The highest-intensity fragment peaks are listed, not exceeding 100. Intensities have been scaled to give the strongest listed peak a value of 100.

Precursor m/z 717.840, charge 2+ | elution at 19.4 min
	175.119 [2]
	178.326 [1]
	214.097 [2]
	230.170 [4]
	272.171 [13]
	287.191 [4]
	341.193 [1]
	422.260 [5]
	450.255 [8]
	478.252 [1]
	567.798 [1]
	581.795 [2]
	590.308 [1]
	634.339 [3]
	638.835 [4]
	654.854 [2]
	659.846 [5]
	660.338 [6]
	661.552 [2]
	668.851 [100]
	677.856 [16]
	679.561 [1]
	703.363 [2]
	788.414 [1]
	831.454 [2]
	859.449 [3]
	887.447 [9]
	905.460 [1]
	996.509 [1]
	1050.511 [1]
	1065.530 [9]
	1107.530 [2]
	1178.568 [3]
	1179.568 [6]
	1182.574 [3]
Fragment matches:
175.119,y1 +R
272.171,y2 +P
287.191,b1 +[TMT6plex]-G
450.255,b2 +Y
634.339,b4 +PS
788.414,b6 +PG
859.449,b7 +A
996.509,b8 +H
341.193,y3-H3PO4
478.252,y4-H3PO4
703.363,y7-H3PO4
887.447,y9-H3PO4
1050.511,y10-H3PO4
1065.530,b9-H3PO4
581.795,b10-H3PO4^2
422.260,a2
831.454,a7
668.851,prec-H3PO4^2
230.170,intact tag
Interpretation: [TMT6plex]-GYPSPGAHS[Phospho]PR
ID confidence: near certain
Alternatives: none found
Modifications: a TMT 6/10/11-plex tag on the N-terminus and phosphorylation on S9; Monoisotopic mass: 1433.6656 Da; Bond coverage: 8 of 10; Species: Mus musculus; Measured neutral mass: 1433.665 Da; Stretches of unproven order: P3-S4, P5-G6

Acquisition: Biological source: Mus musculus. Experimental condition: strain: C57BL/6J; material: quadriceps muscle; extract: TiO2 phosphopeptide enrichment (acetyl-lysine flow-through); sex: female; mixed groups: young, aged, aged + Corylin, pooled reference. Cleaved with trypsin. MS used: Orbitrap Fusion Lumos.